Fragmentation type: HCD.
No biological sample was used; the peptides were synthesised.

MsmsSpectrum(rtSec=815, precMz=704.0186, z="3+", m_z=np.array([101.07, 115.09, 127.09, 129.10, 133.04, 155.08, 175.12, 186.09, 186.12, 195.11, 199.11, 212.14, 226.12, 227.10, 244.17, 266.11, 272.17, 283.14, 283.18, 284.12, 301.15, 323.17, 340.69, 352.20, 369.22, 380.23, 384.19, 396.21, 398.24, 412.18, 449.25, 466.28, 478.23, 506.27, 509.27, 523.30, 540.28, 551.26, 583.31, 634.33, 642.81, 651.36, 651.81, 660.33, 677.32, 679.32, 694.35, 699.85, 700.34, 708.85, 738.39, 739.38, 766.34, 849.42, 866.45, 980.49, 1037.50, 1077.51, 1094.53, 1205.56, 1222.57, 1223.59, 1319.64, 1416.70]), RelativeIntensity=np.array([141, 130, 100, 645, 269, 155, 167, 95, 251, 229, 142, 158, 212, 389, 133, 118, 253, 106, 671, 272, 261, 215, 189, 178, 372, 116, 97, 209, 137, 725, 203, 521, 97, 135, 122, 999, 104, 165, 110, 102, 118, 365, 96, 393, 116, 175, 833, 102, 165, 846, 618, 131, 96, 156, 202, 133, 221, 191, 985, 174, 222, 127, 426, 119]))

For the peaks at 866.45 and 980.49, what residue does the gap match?
The difference is 114.04, which corresponds to asparagine (N), residue mass 114.04.

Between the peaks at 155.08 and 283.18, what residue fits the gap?
Peak-to-peak difference 128.10; matches lysine (K), residue mass 128.09.

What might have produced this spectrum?
PGKPEGQPPQGGNQSQGPPPR
Chance of being right: 99%
Other candidates: none in contention

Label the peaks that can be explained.
y1 at 175.12, y2 at 272.17, y3 at 369.22, y4 at 466.28, y5 at 523.30, y6 at 651.36, y7 at 738.39, y8 at 866.45, y9 at 980.49, y10 at 1037.50, y11 at 1094.53, y13 at 1319.64, y13++ at 660.33, y14 at 1416.70, y14++ at 708.85, b2 at 155.08, b3 at 283.18, b4 at 380.23, b5 at 509.27, b7 at 694.35, b8++ at 396.21, y3-NH3 at 352.20, y4-NH3 at 449.25, y5-NH3 at 506.27, y6-NH3 at 634.33, y8-NH3 at 849.42, y11-NH3 at 1077.51, y12-NH3 at 1205.56, y13-NH3++ at 651.81, y14-H2O++ at 699.85, y14-NH3++ at 700.34, b7-NH3 at 677.32, a2 at 127.09, int(GQ) at 186.09, int(GK) at 186.12, int(PP) at 195.11, int(PE-CO) at 199.11, int(QP) at 226.12, int(PE) at 227.10, int(PEG-H2O) at 266.11, int(GQP) at 283.14, int(PEG) at 284.12, int(QPP) at 323.17, int(PEGQ) at 412.18, int(PPQGGN) at 551.26, imm Q at 101.07

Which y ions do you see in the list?
y1, y2, y3, y4, y5, y6, y7, y8, y9, y10, y11, y13 and y14.

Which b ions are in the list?
b2, b3, b4, b5, b7 and b8.

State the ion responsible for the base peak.
Peak at m/z 523.30, assigned y5: the last 5 residues (GPPPR), charge 1+.

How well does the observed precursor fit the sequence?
-0.6 ppm, based on a calculated m/z of 704.0190.